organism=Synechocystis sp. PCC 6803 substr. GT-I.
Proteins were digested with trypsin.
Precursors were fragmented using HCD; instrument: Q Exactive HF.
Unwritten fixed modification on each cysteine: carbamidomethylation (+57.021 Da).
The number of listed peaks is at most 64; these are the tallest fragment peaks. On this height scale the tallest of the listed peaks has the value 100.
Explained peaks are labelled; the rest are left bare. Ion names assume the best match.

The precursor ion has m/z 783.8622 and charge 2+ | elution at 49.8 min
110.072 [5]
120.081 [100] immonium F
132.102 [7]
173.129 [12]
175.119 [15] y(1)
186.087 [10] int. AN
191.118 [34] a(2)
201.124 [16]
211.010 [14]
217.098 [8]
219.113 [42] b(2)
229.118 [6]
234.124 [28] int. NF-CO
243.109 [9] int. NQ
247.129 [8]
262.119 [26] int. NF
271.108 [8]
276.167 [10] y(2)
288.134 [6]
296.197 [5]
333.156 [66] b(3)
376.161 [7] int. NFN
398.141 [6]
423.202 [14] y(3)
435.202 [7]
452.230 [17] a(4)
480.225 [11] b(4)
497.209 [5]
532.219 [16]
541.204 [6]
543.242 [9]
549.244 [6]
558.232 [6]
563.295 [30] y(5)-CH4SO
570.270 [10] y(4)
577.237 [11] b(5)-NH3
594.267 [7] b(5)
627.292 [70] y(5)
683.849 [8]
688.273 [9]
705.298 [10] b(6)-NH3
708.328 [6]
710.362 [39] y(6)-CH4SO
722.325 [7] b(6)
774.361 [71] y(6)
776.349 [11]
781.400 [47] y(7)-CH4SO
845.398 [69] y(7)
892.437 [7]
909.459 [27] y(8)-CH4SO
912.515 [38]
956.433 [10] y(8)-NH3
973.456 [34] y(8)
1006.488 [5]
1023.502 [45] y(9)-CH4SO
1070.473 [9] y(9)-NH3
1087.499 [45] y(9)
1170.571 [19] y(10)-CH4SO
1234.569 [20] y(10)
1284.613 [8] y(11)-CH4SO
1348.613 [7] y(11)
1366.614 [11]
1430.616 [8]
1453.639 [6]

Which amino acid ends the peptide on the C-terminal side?
R = arginine.

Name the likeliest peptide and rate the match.
#1 FANFNQAFGFM[Oxidation]TR (prob. 99%)

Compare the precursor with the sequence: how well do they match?
The calculated m/z equals 783.8615; accordingly, the error equals +0.8 ppm.